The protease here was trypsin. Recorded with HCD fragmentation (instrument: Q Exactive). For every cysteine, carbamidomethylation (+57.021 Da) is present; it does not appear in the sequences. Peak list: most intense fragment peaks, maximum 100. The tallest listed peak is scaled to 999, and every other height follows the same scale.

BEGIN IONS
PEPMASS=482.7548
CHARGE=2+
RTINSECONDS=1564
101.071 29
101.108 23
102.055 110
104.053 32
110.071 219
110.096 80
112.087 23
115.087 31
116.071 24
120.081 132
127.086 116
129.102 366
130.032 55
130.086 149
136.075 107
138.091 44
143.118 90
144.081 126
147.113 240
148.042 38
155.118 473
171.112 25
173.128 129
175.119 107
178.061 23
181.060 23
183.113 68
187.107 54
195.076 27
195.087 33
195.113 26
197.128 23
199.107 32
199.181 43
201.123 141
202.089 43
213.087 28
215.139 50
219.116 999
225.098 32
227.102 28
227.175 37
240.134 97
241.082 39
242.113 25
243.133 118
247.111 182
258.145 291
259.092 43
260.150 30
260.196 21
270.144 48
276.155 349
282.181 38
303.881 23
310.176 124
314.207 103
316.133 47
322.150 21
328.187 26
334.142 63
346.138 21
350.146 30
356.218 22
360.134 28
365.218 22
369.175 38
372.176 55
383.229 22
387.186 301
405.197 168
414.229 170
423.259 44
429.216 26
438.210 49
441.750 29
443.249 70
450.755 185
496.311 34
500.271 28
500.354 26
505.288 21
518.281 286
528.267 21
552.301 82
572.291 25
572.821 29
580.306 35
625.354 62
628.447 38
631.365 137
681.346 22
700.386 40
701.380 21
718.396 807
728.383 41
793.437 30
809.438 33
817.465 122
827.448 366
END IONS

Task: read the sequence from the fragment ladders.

Precursor record: m/z 482.7548 | charge 2+ | neutral mass 963.495 Da.

For the y series, read from the C-terminus and start from water plus a proton (19.018):
y1 147.113: +128.095 = K
y2 276.155: +129.042 = E
y3 405.197: +129.042 = a mass that would fit E
y4 518.281: +113.084 = L/I
y5 631.365: +113.084 = L/I
y6 718.396: +87.031 = S
y7 817.465: +99.069 = V
Gap between the last y ion and the whole peptide (MH+): 147.04 = M(+15.99)

Stepping through the b ions from the N-terminus, beginning from a proton (1.007):
b2 247.111: +246.104 = a mass that would fit M(+15.99) + V
b3 334.142: +87.031 = S

Putting the steps together: M(ox)VSLL<gap 129.042>EK. This is not a full sequence. Each L may be isoleucine.

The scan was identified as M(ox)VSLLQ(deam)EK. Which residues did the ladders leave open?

129.042: Q(deam), 129.043 by calculation
The whole peptide comes to 963.495 Da, against 963.495 measured.

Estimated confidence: 99%
Fragment matches: 101.108 = imm. K; 102.055 = imm. E; 104.053 = imm. M; 129.102 = y1-H2O; 130.086 = y1-NH3; 147.113 = y1; 173.128 = internal SL-CO; 183.113 = b2-CH4SO; 187.107 = internal VS; 199.181 = internal LL-CO; 201.123 = internal SL; 215.139 = internal LQ(deam)-CO; 219.116 = a2; 227.175 = internal LL; 241.082 = internal Q(deam)E-H2O; 243.133 = internal LQ(deam); 247.111 = b2; 258.145 = y2-H2O; 259.092 = internal Q(deam)E; 270.144 = b3-CH4SO; 276.155 = y2; 314.207 = internal SLL; 316.133 = b3-H2O; 334.142 = b3; 356.218 = internal LLQ(deam); 372.176 = internal LQ(deam)E; 383.229 = b4-CH4SO; 387.186 = y3-H2O; 405.197 = y3; 429.216 = b4-H2O; 443.249 = internal SLLQ(deam); 450.755 = precursor-CH4SO^2; 496.311 = b5-CH4SO; 500.271 = y4-H2O; 518.281 = y4; 625.354 = b6-CH4SO; 631.365 = y5; 700.386 = y6-H2O; 718.396 = y6; 817.465 = y7